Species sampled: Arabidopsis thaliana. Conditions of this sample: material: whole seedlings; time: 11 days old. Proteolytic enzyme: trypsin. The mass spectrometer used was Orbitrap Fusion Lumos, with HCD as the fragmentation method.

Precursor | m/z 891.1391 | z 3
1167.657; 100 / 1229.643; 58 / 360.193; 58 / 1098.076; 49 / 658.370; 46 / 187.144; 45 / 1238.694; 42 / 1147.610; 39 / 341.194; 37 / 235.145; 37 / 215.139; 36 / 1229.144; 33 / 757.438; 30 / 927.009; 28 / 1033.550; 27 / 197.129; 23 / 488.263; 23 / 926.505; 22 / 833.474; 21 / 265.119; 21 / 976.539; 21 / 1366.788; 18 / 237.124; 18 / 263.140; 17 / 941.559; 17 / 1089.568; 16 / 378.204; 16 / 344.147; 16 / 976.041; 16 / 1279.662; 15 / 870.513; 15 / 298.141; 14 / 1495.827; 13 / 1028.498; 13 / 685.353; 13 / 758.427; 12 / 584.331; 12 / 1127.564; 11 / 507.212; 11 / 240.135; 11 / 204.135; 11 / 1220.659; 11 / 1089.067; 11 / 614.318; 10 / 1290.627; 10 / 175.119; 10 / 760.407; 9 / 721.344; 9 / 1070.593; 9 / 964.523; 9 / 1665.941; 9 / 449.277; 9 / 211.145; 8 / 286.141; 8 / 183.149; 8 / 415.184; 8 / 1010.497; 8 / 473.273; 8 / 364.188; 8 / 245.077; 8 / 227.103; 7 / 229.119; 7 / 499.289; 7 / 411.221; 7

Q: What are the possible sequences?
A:
1. ITYVEDVADGLEKAPEALVGLFHGK (0.99)

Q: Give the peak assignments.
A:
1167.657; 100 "y11" / 1229.643; 58 "y23²⁺+i" / 360.193; 58 "b3-H2O" / 1098.076; 49 "y21²⁺" / 658.370; 46 "y6" / 187.144; 45 "a2" / 1238.694; 42 "y12" / 1147.610; 39 "y22²⁺" / 341.194; 37 "y3" / 235.145; 37 "internal YV-CO" / 215.139; 36 "b2" / 1229.144; 33 "y23²⁺" / 757.438; 30 "y7" / 927.009; 28 "y18²⁺+i" / 1033.550; 27 "y20²⁺" / 197.129; 23 "b2-H2O" / 488.263; 23 "y4" / 926.505; 22 "y18²⁺" / 833.474; 21 "y16²⁺" / 265.119; 21 "internal TY" / 976.539; 21 "y19²⁺+i" / 1366.788; 18 "y13" / 237.124; 18 "internal TY-CO" / 263.140; 17 "internal YV" / 941.559; 17 "y9" / 1089.568; 16 "y21-NH3²⁺" / 378.204; 16 "b3" / 344.147; 16 "internal VED" / 976.041; 16 "y19²⁺" / 1279.662; 15 "y24²⁺" / 870.513; 15 "unknown" / 298.141; 14 "internal APE" / 1495.827; 13 "y14" / 1028.498; 13 "unknown" / 685.353; 13 "unknown" / 758.427; 12 "unknown" / 584.331; 12 "y11²⁺" / 1127.564; 11 "unknown" / 507.212; 11 "internal YVED" / 240.135; 11 "unknown" / 204.135; 11 "y2" / 1220.659; 11 "unknown" / 1089.067; 11 "y21-H2O²⁺" / 614.318; 10 "unknown" / 1290.627; 10 "unknown" / 175.119; 10 "unknown" / 760.407; 9 "unknown" / 721.344; 9 "b6" / 1070.593; 9 "y10" / 964.523; 9 "unknown" / 1665.941; 9 "y16" / 449.277; 9 "unknown" / 211.145; 8 "unknown" / 286.141; 8 "internal DVA" / 183.149; 8 "unknown" / 415.184; 8 "internal EDVA" / 1010.497; 8 "unknown" / 473.273; 8 "unknown" / 364.188; 8 "internal TYV" / 245.077; 8 "internal ED" / 227.103; 7 "internal PE" / 229.119; 7 "internal VE" / 499.289; 7 "unknown" / 411.221; 7 "unknown"

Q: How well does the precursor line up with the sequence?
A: The error is +1.9 ppm, given a calculated m/z of 891.1374.